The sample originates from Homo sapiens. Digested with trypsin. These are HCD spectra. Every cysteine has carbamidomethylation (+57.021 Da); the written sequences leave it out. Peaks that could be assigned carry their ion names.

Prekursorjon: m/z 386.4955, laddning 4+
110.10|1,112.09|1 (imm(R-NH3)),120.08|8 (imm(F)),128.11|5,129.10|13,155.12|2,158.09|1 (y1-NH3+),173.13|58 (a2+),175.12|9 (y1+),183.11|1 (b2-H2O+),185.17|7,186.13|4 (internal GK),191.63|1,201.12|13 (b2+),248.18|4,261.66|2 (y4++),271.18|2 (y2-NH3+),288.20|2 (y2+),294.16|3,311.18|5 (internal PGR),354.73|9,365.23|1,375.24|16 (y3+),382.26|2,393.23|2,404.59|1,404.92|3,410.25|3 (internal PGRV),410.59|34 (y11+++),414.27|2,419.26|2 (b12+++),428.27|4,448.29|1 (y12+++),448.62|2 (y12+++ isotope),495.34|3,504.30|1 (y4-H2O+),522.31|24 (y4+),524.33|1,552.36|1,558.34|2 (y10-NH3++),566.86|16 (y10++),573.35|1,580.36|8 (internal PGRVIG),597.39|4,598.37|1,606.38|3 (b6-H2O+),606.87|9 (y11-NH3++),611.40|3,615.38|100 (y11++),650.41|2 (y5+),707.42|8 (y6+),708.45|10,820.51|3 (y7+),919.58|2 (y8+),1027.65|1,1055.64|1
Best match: TVIPGRVIGKFSIR 0.99
Mods: none
Molecular formula: C71H123N21O17
Theoretical neutral mass: 1541.9406 Da
Error: +8.0 ppm
Organism: Homo sapiens
Measured neutral mass: 1541.953 Da